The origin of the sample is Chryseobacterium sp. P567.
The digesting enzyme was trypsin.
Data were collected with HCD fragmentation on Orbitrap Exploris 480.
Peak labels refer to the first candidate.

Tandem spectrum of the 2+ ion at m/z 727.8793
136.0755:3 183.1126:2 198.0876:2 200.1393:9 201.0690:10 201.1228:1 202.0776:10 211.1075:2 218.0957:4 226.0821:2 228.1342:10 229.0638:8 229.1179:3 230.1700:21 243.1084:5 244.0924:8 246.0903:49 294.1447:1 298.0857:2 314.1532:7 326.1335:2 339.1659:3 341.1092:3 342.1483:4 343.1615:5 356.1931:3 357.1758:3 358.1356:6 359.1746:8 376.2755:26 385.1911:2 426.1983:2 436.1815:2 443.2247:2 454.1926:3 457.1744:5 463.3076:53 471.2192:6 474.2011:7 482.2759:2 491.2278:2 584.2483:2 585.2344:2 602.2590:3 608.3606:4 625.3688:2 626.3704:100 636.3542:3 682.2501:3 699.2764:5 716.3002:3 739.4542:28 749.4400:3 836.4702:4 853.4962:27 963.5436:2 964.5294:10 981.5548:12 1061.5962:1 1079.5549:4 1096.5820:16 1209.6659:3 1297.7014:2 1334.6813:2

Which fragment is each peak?
y1 (376.2755) | y2 (463.3076) | y3 (626.3704) | y4 (739.4542) | y5 (853.4962) | y6 (981.5548) | y7 (1096.5820) | y8 (1209.6659) | b2 (246.0903) | b3 (359.1746) | b4 (474.2011) | b5 (602.2590) | b6 (716.3002) | y3-H2O (608.3606) | y5-NH3 (836.4702) | y6-H2O (963.5436) | y6-NH3 (964.5294) | y6-H2O 2+ (482.2759) | y7-NH3 (1079.5549) | b2-NH3 (229.0638) | b3-NH3 (342.1483) | b4-NH3 (457.1744) | b5-H2O (584.2483) | b5-NH3 (585.2344) | b6-NH3 (699.2764) | a2 (218.0957) | NL-CO internal (200.1393) | LD-CO internal (201.1228) | NL internal (228.1342) | LD internal (229.1179) | QN internal (243.1084) | DQ internal (244.0924) | NLD internal (343.1615) | QNI internal (356.1931) | LDQ internal (357.1758) | DQN internal (358.1356) | NLDQ internal (471.2192) | Y immonium (136.0755) | intact tag (230.1700)

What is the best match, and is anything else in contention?
MNLDQNIYSK[TMT6plex]
Est. probability: 0.99